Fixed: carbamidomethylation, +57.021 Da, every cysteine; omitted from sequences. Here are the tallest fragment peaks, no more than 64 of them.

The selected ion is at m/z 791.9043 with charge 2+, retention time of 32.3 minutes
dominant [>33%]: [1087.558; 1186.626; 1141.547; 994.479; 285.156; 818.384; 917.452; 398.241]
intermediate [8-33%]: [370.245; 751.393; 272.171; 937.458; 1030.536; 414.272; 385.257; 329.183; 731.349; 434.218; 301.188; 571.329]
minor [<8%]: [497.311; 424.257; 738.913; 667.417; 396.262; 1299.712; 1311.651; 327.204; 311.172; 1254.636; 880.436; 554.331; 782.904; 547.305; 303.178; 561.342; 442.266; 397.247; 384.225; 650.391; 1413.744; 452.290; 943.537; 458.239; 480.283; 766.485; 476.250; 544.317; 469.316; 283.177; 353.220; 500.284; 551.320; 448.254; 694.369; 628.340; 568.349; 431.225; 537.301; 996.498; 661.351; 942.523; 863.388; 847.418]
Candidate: LGTGLFGGEGFIMQR (near certain)
Chemical formula: C71H111N19O20S
Monoisotopic mass: 1581.7973 Da
Error: -2.1 ppm
Share of listed intensity explained: 34%
Bond coverage: 11 of 14
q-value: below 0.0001
Measured neutral mass: 1581.794 Da
What each peak is: 303.178 = y2 +QR; 434.218 = y3 +M; 547.305 = y4 +I; 694.369 = y5 +F; 751.393 = y6 +G; 880.436 = y7 +E; 937.458 = y8 +G; 994.479 = y9 +G; 1141.547 = y10 +F; 1254.636 = y11 +L; 1311.651 = y12 +G; 329.183 = b4; 442.266 = b5 +L; 311.172 = b4-H2O; 424.257 = b5-H2O; 571.329 = b6-H2O; 628.340 = b7-H2O; 301.188 = a4; 414.272 = a5; 782.904 = parent-H2O^2
Likely interfering peptide: AVNIVGLVSCADLPR (2+), giving 272.171 = y2; 285.156 = b3; 385.257 = y3; 398.241 = b4; 497.311 = b5; 500.284 = y4; 554.331 = b6; 667.417 = b7; 731.349 = y6; 766.485 = b8; 818.384 = y7; 917.452 = y8; 1030.536 = y9; 1087.558 = y10; 1186.626 = y11; 1299.712 = y12

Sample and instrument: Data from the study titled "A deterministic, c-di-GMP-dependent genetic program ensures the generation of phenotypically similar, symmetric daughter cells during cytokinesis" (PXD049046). This one is from Myxococcus xanthus. The sample: material: cells; treatment: biotin 100 µM and cephalexin 35 µg/ml; time: 4 h; medium: 1% CTT liquid medium; extract: streptavidin enrichment of biotinylated proteins, on-bead tryptic digest. The enzyme used for digestion was trypsin. MS2 spectra: HCD, acquired on Orbitrap Exploris 480.